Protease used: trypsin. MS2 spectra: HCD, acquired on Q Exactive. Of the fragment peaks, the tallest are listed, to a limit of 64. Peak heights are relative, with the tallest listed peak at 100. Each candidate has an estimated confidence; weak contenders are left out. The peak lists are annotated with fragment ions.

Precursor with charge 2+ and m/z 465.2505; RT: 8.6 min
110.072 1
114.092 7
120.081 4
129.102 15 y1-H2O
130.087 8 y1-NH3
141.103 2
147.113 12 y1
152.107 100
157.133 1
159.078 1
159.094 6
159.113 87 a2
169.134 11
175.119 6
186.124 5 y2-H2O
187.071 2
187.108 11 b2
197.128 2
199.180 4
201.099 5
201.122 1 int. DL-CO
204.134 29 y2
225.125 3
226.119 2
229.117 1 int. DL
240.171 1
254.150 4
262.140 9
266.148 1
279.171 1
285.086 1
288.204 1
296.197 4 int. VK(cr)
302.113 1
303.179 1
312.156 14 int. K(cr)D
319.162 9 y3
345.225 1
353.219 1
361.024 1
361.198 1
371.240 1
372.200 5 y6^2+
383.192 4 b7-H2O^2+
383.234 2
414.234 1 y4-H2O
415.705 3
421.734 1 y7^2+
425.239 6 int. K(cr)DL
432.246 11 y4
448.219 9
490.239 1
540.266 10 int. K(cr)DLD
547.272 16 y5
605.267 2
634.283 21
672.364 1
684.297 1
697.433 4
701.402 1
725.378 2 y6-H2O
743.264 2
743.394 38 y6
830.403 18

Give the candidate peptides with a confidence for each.
1) SVK(cr)DLDGK - 99%

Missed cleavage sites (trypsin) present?
No missed sites.

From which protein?
Glutamine-binding periplasmic protein (glnH, P0AEQ5), residues 125 to 132.

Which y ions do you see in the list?
y1, y2, y3, y4, y5, y6 and y7.

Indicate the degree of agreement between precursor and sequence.
The computed m/z is 465.2506; the error is therefore -0.1 ppm.